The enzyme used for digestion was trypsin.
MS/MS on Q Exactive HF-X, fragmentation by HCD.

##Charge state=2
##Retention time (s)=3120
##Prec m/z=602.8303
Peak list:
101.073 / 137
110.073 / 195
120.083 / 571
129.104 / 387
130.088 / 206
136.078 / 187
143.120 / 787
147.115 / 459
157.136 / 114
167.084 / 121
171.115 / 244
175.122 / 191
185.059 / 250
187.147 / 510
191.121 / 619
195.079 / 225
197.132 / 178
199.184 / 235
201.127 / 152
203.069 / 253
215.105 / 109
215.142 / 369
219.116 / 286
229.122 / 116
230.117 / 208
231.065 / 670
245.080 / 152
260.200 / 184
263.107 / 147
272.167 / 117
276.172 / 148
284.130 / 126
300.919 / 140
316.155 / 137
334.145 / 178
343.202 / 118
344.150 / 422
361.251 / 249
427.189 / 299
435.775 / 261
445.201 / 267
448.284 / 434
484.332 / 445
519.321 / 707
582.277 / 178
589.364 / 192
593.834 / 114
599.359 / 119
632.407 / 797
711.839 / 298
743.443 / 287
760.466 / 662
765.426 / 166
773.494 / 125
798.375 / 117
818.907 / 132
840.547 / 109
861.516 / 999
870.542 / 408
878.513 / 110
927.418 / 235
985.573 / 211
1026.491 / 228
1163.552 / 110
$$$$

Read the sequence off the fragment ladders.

The precursor is at m/z 602.8303, its charge is 2+, and its neutral mass is 1203.646 Da.

We read the y series from the C-terminus, starting from water plus a proton (19.018):
y1 147.115: +128.097 = K
y2 260.200: +113.085 = L/I
y3 361.251: +101.051 = T
y4 448.284: +87.033 = S
y5 519.321: +71.037 = A
y6 632.407: +113.086 = L/I
y7 760.466: +128.059 = Q
y8 861.516: +101.050 = T
Going from the last y ion to the whole peptide (MH+): 343.14 = a stretch that the mass alone does not identify

The b ions, taken from the N-terminus, build up from a proton (1.007):
b2 231.065: +230.058 = maybe D + D
b3 344.150: +113.085 = L/I
b4 445.201: +101.051 = T

Reading, N- to C-terminus: [gap 230.058]LTQLASTLK (unresolved stretches are given as masses). Leu and Ile weigh the same, so both are written L.

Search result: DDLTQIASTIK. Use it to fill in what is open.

230.058 = DD (calculated 230.054)
The whole peptide comes to 1203.635 Da, against 1203.646 measured.

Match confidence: highly likely
Assignments:
ion	m/z
immonium Q	101.07
y1-H2O	129.10
y1-NH3	130.09
y1	147.12
a2	203.07
b2	231.07
y2	260.20
internal-IAS	272.17
a3	316.16
internal-LTQ	343.20
b3	344.15
y3	361.25
b4-H2O	427.19
b4	445.20
y4	448.28
y5	519.32
precursor-H2O 2+	593.83
y6	632.41
y7-NH3	743.44
y7	760.47
y8	861.52
Further peaks fit a co-eluting peptide: AFDPAIVETIK, charge 2, m/z 602.34; its peaks: b2 219.12, b3 334.15, y5 589.36, y7 773.49, y8 870.54, y9 985.57